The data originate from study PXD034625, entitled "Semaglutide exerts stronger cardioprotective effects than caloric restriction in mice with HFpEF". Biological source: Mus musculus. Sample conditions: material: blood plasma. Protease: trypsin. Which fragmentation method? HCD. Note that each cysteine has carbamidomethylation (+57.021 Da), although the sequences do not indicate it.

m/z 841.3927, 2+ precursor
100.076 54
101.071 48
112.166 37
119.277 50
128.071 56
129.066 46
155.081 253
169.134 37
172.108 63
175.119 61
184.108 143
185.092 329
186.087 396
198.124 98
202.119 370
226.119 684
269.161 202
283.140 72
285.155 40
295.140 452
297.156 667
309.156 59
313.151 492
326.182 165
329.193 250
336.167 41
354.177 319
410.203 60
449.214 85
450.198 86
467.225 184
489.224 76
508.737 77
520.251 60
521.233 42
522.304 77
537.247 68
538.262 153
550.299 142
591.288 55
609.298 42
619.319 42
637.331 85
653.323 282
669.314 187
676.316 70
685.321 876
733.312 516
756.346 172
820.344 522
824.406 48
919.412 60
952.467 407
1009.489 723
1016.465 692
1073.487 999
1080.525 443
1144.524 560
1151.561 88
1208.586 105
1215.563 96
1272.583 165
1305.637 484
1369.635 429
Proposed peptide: [+27.9949]-VGQPGAAGPVSPM[+15.9949]CPGR 65%; [+27.9949]-VGQPGAAGPVSP[+15.9949]MCPGR 5%
The site of the modification is ambiguous.
Ion assignments, taking the likeliest candidate: y1 (175.12); y3 (329.19); y4 (489.22); y6 (733.31); y7 (820.34); y8 (919.41); y9 (1016.47); y9++ (508.74); y10 (1073.49); y10++ (537.25); y11 (1144.52); y12 (1215.56); y13 (1272.58); y14 (1369.64); y14++ (685.32); b1 (128.07); b2 (185.09); b3 (313.15); b4 (410.20); b5 (467.23); b6 (538.26); b7 (609.30); y6-CH4SO (669.31); y7-CH4SO (756.35); y9-CH4SO (952.47); y10-CH4SO (1009.49); y11-CH4SO (1080.53); y12-CH4SO (1151.56); y13-CH4SO (1208.59); y14-CH4SO (1305.64); y14-CH4SO++ (653.32); y14-H2O++ (676.32); b3-H2O (295.14); b5-H2O (449.21); b5-NH3 (450.20); b6-H2O (520.25); b6-NH3 (521.23); b7-H2O (591.29); a1 (100.08); a3 (285.16); internal GA (129.07); internal PG (155.08); internal GQ (186.09); internal QP-CO (198.12); internal QP (226.12); internal GQP (283.14); internal PGAA (297.16); internal QPGA (354.18); immonium Q (101.07)